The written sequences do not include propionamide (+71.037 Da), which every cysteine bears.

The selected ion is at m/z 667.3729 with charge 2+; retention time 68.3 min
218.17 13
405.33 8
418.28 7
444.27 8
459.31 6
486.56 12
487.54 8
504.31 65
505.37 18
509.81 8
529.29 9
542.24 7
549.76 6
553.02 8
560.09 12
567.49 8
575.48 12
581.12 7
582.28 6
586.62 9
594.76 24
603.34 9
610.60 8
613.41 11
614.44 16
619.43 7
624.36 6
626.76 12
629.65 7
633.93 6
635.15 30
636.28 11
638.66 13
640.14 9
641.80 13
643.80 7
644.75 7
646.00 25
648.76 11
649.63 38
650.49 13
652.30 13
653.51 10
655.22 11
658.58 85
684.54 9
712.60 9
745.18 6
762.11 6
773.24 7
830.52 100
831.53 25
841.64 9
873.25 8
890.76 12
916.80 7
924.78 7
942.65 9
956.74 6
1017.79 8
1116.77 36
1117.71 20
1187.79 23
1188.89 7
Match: KYLVPSDITVAQ
Confidence: 0.99
Mods: none; Formula: C61H100N14O19; Intensity explained: 46%; Cleavages seen: 6 of 11; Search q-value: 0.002; Protein: Gamma-aminobutyric acid receptor-associated protein-like 2 (GABARAPL2, P60520); Protein's organism: Homo sapiens; Termini: one end was not made by the enzyme
Fragment assignments: y8 (830.52) | prec-H2O++ (658.58) | b4 (504.31) | b10 (1116.77) | y8 13C (831.53) | b11 (1187.79) | b10 13C (1117.71) | b4 13C (505.37) | y2 (218.17) | b4-H2O (486.56) | b9 (1017.79) | b3 (405.33) | y4 (418.28) | b11 13C (1188.89) | b8 (916.80)

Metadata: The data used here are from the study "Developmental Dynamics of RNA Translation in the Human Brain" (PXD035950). Source organism: Homo sapiens. Conditions of this sample: material: neurons. Digest: trypsin. Mass spectrometer: LTQ Orbitrap Velos. Fragmentation method: CID. The fragment scans are low resolution (about ±0.5 m/z).